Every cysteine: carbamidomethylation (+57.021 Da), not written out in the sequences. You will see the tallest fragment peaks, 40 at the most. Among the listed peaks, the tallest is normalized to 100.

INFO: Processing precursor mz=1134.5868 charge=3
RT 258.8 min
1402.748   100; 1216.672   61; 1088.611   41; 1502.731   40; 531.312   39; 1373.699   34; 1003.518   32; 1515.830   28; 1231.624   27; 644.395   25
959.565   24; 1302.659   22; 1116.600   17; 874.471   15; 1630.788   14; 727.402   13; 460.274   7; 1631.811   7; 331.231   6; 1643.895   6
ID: RAGISELFELDAAEQQQLWQETTLLAEALK
Est. probability: 99%
Elemental formula: C151H241N39O50
Calculated monoisotopic mass: 3400.7514 Da
Explained intensity: 99%
Bond coverage: 19 of 29
Protein match: HIT domain-containing protein (PP_1207, Q88NK0)
Position in protein: 40-69
Organism: Pseudomonas putida
Order taken from the database: R1-L7, T22-L24, A28-K30
Interpreted peaks: 1402.748 y12 | 1216.672 y11 | 1088.611 y10 | 1502.731 b14 | 531.312 y5 | 1373.699 b13 | 1003.518 b9 | 1515.830 y13 | 1231.624 b11 | 644.395 y6 | 959.565 y9 | 1302.659 b12 | 1116.600 b10 | 874.471 b8 | 1630.788 b15 | 727.402 b7 | 460.274 y4 | 331.231 y3 | 1643.895 y14

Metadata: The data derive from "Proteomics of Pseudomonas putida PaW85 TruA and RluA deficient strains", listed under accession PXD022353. Material from Pseudomonas putida KT2440 was analysed. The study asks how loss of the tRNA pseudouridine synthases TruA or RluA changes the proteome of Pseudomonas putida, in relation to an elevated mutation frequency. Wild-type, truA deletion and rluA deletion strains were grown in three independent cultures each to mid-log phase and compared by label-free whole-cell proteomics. Recorded for this sample: strain: PaW85 (KT2440 isogenic); material: whole cells; genotype: rluA deletion; medium: M9 glucose + casamino acids; time: mid-log phase. enzyme=trypsin. Instrument = LTQ Orbitrap XL.